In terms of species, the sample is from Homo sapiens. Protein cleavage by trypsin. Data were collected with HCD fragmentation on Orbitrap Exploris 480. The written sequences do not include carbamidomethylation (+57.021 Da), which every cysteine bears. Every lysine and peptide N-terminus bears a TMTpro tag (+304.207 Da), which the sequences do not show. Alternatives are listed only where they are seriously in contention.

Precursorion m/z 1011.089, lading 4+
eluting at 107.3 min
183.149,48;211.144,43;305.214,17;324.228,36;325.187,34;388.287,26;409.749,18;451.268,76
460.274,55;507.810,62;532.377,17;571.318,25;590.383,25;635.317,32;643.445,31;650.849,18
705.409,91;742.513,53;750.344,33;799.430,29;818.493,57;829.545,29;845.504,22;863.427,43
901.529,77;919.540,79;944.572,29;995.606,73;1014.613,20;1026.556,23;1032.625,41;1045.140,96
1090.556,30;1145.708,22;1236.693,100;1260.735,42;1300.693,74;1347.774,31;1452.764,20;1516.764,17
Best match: TLADLTLLDSPIKVPLLLSEPINIIDALEM[Oxidation]R, 99%
Elemental formula: C171[13C]14H316N38[15N]4O54S; Monoisotopic mass: 4040.3344 Da; Share of listed intensity explained: 81%; Bond coverage: 16 of 30; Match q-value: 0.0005; Taxon: Homo sapiens
Peak assignments:
183.149,48 internal PI-CO;211.144,43 internal PI;305.214,17 cleaved tag;324.228,36 internal PLL;325.187,34 internal PIN;388.287,26 ?;409.749,18 ?;451.268,76 ?
460.274,55 ?;507.810,62 ?;532.377,17 internal KV;571.318,25 y5-CH4SO;590.383,25 b3;635.317,32 y5;643.445,31 internal PIK;650.849,18 y11++
705.409,91 b4;742.513,53 internal PIKV;750.344,33 y6;799.430,29 y7-CH4SO;818.493,57 b5;829.545,29 ?;845.504,22 ?;863.427,43 y7
901.529,77 b6-H2O;919.540,79 b6;944.572,29 ?;995.606,73 b13++;1014.613,20 b7-H2O;1026.556,23 y9-CH4SO;1032.625,41 b7;1045.140,96 b14++
1090.556,30 y9;1145.708,22 b8;1236.693,100 y11-CH4SO;1260.735,42 b9;1300.693,74 y11;1347.774,31 b10;1452.764,20 y13-CH4SO;1516.764,17 y13